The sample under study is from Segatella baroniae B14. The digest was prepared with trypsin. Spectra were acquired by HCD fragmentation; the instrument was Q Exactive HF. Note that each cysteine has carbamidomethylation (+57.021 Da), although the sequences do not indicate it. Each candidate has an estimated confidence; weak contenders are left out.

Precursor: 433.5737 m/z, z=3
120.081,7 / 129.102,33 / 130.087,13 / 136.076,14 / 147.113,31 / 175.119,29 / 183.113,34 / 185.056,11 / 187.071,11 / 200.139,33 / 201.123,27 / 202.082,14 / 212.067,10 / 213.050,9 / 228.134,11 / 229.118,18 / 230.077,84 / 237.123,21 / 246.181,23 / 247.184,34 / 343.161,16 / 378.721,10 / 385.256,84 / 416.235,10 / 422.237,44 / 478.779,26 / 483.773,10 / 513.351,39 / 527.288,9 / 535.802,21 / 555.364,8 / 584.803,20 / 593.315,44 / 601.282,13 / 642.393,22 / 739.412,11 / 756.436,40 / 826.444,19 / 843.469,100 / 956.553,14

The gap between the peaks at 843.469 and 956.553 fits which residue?
They sit 113.084 apart, and that matches leucine or isoleucine (L/I) (residue mass 113.084).

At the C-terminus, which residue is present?
R (arginine).

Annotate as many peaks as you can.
[(175.119, "y1 +R"), (385.256, "y3 +PL"), (513.351, "y4 +K"), (642.393, "y5 +E"), (756.436, "y6 +N"), (378.721, "y6^2+"), (843.469, "y7 +S"), (422.237, "y7^2+"), (956.553, "y8 +L"), (478.779, "y8^2+"), (535.802, "y9^2+ +N"), (593.315, "y10^2+ +D"), (229.118, "b2 +ID"), (343.161, "b3 +N"), (739.412, "y6-17"), (826.444, "y7-17"), (527.288, "y9-17^2+"), (584.803, "y10-17^2+"), (201.123, "a2"), (200.139, "internal NL-28"), (202.082, "internal SN"), (228.134, "internal NL"), (230.077, "internal DN")]

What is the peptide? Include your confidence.
IDNLSNEKPLR
Certainty: very high, 99%

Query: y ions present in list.
y1, y3, y4, y5, y6, y7, y8, y9 and y10.

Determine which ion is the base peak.
For m/z 843.469, the assignment is y7: the last 7 residues (SNEKPLR), charge 1+.